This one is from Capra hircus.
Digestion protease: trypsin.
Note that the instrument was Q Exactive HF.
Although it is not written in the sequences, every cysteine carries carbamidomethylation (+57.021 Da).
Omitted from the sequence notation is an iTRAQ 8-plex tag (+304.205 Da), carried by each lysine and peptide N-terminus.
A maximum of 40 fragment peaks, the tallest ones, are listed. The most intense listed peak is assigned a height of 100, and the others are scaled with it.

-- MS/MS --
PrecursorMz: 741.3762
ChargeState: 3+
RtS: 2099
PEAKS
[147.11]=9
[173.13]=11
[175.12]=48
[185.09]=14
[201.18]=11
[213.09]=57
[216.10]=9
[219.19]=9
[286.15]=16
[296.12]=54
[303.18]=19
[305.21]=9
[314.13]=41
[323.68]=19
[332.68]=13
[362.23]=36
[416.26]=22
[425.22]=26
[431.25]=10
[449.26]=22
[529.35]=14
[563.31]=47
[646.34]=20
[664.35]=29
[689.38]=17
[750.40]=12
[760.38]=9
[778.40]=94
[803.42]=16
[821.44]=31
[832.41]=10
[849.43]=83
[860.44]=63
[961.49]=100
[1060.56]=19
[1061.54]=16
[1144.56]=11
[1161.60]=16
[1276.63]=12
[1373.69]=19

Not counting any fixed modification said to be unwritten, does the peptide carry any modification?
Modifications to report: none.

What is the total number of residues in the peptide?
It contains 18 residues.

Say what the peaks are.
175.12  y1
303.18  y2
416.26  y3
529.35  y4
689.38  y5
803.42  y6
860.44  y7
961.49  y8
1060.56  y9
1161.60  y10
1276.63  y11
1373.69  y12
362.23  b1
449.26  b2
563.31  b3
664.35  b4
778.40  b5
849.43  b6
286.15  y2-17
431.25  b2-18
646.34  b4-18
760.38  b5-18
832.41  b6-17
1144.56  b9-18
750.40  a5
821.44  a6
185.09  internal PD-28
213.09  internal PD
216.10  internal NT
296.12  internal PDT-18
314.13  internal PDT
305.21  intact tag

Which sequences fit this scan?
{"GSNTNAPDTVTGNCLLQR": "99%"}

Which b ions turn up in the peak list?
b1, b2, b3, b4, b5 and b6.

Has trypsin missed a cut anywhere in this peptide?
Zero.